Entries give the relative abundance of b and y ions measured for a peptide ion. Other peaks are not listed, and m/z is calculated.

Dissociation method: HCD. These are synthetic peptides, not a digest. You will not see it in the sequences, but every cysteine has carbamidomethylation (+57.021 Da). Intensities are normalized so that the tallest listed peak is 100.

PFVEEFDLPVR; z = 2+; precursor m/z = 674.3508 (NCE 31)
175.119	6	y(1)
245.128	100	b(2)
344.197	28	b(3)
371.240	21	y(3)
473.239	13	b(4)
484.324	42	y(4)
599.351	13	y(5)
602.282	7	b(5)
746.420	22	y(6)
749.350	2	b(6)
864.377	5	b(7)
875.462	27	y(7)
977.461	1	b(8)
1004.505	52	y(8)
1103.573	58	y(9)
1250.642	19	y(10)

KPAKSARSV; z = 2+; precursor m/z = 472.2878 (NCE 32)
226.155	7	b(2)
297.192	7	b(3)
324.195	8	y(6)(2+)
359.714	9	y(7)(2+)
370.232	3	b(7)(2+)
408.240	88	y(8)(2+)
413.748	4	b(8)(2+)
432.257	5	y(4)
519.289	28	y(5)
647.383	36	y(6)
718.421	50	y(7)
815.473	100	y(8)

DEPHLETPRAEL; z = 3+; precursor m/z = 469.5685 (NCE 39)
132.102	36	y(1)
245.077	30	b(2)
293.171	3	y(5)(2+)
479.188	9	b(4)
488.283	8	y(4)
533.288	52	y(9)(2+)
581.814	11	y(10)(2+)
585.336	77	y(5)
592.273	4	b(5)
686.383	41	y(6)
721.315	3	b(6)
815.426	88	y(7)
928.510	100	y(8)
1065.569	8	y(9)

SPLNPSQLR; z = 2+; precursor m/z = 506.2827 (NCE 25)
175.119	3	y(1)
185.092	17	b(2)
288.203	2	y(2)
298.176	18	b(3)
300.677	5	y(5)(2+)
357.698	3	y(6)(2+)
412.219	32	b(4)
414.240	3	y(7)(2+)
462.767	27	y(8)(2+)
503.294	4	y(4)
600.346	100	y(5)
714.389	49	y(6)
827.473	22	y(7)

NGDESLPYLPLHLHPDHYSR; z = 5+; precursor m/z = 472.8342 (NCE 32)
172.072	15	b(2)
175.119	11	y(1)
262.151	6	y(2)
281.640	30	y(4)(2+)
287.099	16	b(3)
304.475	1	y(7)(3+)
339.154	3	y(5)(2+)
387.680	42	y(6)(2+)
387.856	6	y(9)(3+)
416.141	8	b(4)
425.214	25	y(3)
425.551	2	y(10)(3+)
456.210	14	y(7)(2+)
457.902	43	y(11)(3+)
495.597	12	y(12)(3+)
503.173	21	b(5)
512.752	5	y(8)(2+)
549.951	1	y(13)(3+)
562.273	100	y(4)
581.281	35	y(9)(2+)
582.302	15	y(14)(3+)
616.257	4	b(6)
637.823	16	y(10)(2+)
677.300	28	y(5)
686.349	100	y(11)(2+)
742.891	28	y(12)(2+)
774.353	74	y(6)
824.423	14	y(13)(2+)
876.373	1	b(8)
911.412	20	y(7)
1024.496	12	y(8)
1161.555	3	y(9)
1371.692	2	y(11)

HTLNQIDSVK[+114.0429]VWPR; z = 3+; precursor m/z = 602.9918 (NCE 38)
175.119	33	y(1)
233.624	12	b(4)(2+)
239.114	46	b(2)
272.172	79	y(2)
297.653	8	b(5)(2+)
352.198	20	b(3)
400.232	7	y(5)(2+)
449.767	5	y(6)(2+)
458.251	83	y(3)
466.241	40	b(4)
557.319	100	y(4)
594.299	85	b(5)
707.383	14	b(6)
799.457	98	y(5)
822.410	20	b(7)
898.526	22	y(6)
909.442	15	b(8)
985.558	48	y(7)
1008.511	9	b(9)
1100.585	77	y(8)
1213.669	10	y(9)

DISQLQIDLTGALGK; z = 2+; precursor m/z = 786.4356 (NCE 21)
147.113	4	y(1)
204.134	37	y(2)
229.118	32	b(2)
316.150	11	b(3)
317.218	22	y(3)
388.255	7	y(4)
444.209	36	b(4)
445.277	27	y(5)
508.293	1	y(10)(2+)
546.325	23	y(6)
557.293	64	b(5)
564.835	5	y(11)(2+)
628.864	22	y(12)(2+)
659.409	14	y(7)
672.380	100	y(13)(2+)
685.352	30	b(6)
728.922	2	y(14)(2+)
774.436	76	y(8)
798.436	33	b(7)
887.520	70	y(9)
913.463	6	b(8)
1015.578	100	y(10)
1026.547	8	b(9)
1127.594	9	b(10)
1128.662	56	y(11)
1184.616	1	b(11)
1255.653	8	b(12)
1343.753	14	y(13)
1368.737	10	b(13)
1425.758	2	b(14)

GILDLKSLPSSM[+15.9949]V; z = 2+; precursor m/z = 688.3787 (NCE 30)
118.086	5	y(1)
171.113	31	b(2)
265.122	38	y(2)
284.197	15	b(3)
352.154	17	y(3)
399.224	20	b(4)
439.186	5	y(4)
512.308	15	b(5)
536.238	100	y(5)
556.322	4	b(11)(2+)
649.323	4	y(6)
727.435	12	b(7)
840.519	47	b(8)
864.450	15	y(8)
977.534	12	y(9)
1024.604	11	b(10)
1092.561	17	y(10)
1111.636	12	b(11)
1205.645	12	y(11)

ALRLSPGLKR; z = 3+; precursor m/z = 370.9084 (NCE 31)
171.118	4	b(3)(2+)
175.119	38	y(1)
185.128	5	b(2)
208.653	5	y(3)(2+)
271.176	10	b(5)(2+)
285.690	64	y(5)(2+)
303.214	33	y(2)
319.703	2	b(6)(2+)
329.206	6	y(6)(2+)
341.230	27	b(3)
385.748	2	y(7)(2+)
416.298	25	y(3)
454.314	13	b(4)
463.798	21	y(8)(2+)
473.319	100	y(4)
520.340	27	y(9)(2+)
541.346	72	b(5)
570.372	59	y(5)
657.404	5	y(6)
695.420	23	b(7)
770.488	3	y(7)

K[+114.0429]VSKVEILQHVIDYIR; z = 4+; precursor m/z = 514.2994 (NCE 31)
175.119	27	y(1)
288.203	14	y(2)
342.214	14	b(2)
393.229	13	b(6)(2+)
429.246	13	b(3)
451.266	25	y(3)
458.256	60	y(7)(2+)
522.285	19	y(8)(2+)
557.341	17	b(4)
566.293	40	y(4)
578.827	97	y(9)(2+)
604.684	12	y(15)(3+)
627.359	20	b(15)(3+)
635.369	100	y(10)(2+)
656.409	22	b(5)
679.377	71	y(5)
699.891	83	y(11)(2+)
749.425	22	y(12)(2+)
778.446	46	y(6)
785.452	36	b(6)
915.505	57	y(7)
1043.563	12	y(8)
1139.678	11	b(9)

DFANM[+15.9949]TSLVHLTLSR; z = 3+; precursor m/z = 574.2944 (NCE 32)
175.119	54	y(1)
263.103	96	b(2)
334.140	12	b(3)
363.716	39	y(6)(2+)
375.235	20	y(3)
413.251	14	y(7)(2+)
476.283	49	y(4)
513.309	21	y(9)(2+)
563.833	45	y(10)(2+)
589.367	59	y(5)
637.350	31	y(11)(2+)
694.372	33	y(12)(2+)
726.426	100	y(6)
729.890	60	y(13)(2+)
825.494	51	y(7)
938.578	20	y(8)
1025.610	24	y(9)
1126.658	19	y(10)

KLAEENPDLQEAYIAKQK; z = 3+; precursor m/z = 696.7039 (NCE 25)
147.113	11	y(1)
275.171	15	y(2)
375.729	10	y(6)(2+)
403.266	19	y(3)
411.248	11	y(7)(2+)
449.219	10	b(8)(2+)
474.303	36	y(4)
475.769	13	y(8)(2+)
505.761	19	b(9)(2+)
539.798	16	y(9)(2+)
569.791	16	b(10)(2+)
587.388	35	y(5)
596.340	26	y(10)(2+)
634.312	34	b(11)(2+)
669.830	18	b(12)(2+)
685.352	86	b(6)
702.380	100	y(12)(2+)
750.451	56	y(6)
807.904	4	b(14)(2+)
821.488	65	y(7)
843.423	3	b(15)(2+)
897.431	88	b(8)
907.470	6	b(16)(2+)
950.531	79	y(8)
971.499	7	b(17)(2+)
980.505	5	y(17)(2+)
1010.515	47	b(9)
1078.589	31	y(9)
1138.574	14	b(10)
1191.673	4	y(10)
1267.616	8	b(11)
1306.700	3	y(11)
1338.654	7	b(12)
1403.753	10	y(12)

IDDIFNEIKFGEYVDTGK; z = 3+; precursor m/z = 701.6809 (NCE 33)
147.113	14	y(1)
204.134	23	y(2)
229.118	47	b(2)
305.182	58	y(3)
344.145	100	b(3)
420.209	39	y(4)
457.229	3	b(4)
519.277	15	y(5)
572.288	14	y(10)(2+)
628.830	8	y(11)(2+)
682.341	19	y(6)
693.351	3	y(12)(2+)
750.372	29	y(13)(2+)
811.383	4	y(7)
823.907	64	y(14)(2+)
847.383	7	b(7)
868.405	51	y(8)
880.449	22	y(15)(2+)
937.962	47	y(16)(2+)
995.476	66	y(17)(2+)
1015.473	72	y(9)
1143.568	52	y(10)
1256.652	16	y(11)
1385.695	8	y(12)
1499.738	7	y(13)